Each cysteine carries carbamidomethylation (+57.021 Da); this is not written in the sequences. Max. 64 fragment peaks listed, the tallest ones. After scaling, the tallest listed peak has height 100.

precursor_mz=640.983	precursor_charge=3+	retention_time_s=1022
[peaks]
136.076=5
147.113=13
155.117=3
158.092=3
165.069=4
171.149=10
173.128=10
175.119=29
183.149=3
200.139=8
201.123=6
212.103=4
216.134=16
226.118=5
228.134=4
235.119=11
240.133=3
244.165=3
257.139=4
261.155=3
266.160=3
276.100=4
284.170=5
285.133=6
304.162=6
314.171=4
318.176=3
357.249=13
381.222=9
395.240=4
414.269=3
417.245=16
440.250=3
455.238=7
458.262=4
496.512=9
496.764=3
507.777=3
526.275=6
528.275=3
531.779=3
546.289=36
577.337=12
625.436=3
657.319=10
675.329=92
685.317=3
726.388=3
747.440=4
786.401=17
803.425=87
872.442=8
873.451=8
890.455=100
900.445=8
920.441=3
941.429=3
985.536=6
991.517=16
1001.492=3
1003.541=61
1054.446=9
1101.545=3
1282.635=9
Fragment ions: 147.113 (y1); 212.103 (b2-CH4SO); 261.155 (y2); 276.100 (b2); 318.176 (y3); 455.238 (y4); 526.275 (y5); 726.388 (y7); 900.445 (y9); 920.441 (b8); 1001.492 (y10)
Peptide: M[Oxidation]QIGHHTVTSSSIAHGNK
Chance of being right: 90%
Mods: oxidation on M1
Chemical formula: C79H129N27O27S
Calculated mass: 1919.9272 Da
Matched intensity: 7%
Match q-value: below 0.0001
From protein: Ornithine transporter 2 (Solute carrier family 25 member 2) (G4LYG3)
Organism: Schistosoma mansoni
Observed mass: 1919.927 Da
Stretches of unproven order: M1-Q2, I3-V8, S12-I13

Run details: The sample derives from Schistosoma mansoni. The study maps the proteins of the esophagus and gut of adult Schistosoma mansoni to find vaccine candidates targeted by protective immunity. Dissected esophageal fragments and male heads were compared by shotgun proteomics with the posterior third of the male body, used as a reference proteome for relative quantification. Conditions of this sample: material: male posterior third (back end); time: adult, 45 days after mouse infection; sex: male. The peptides come from proteins digested with trypsin.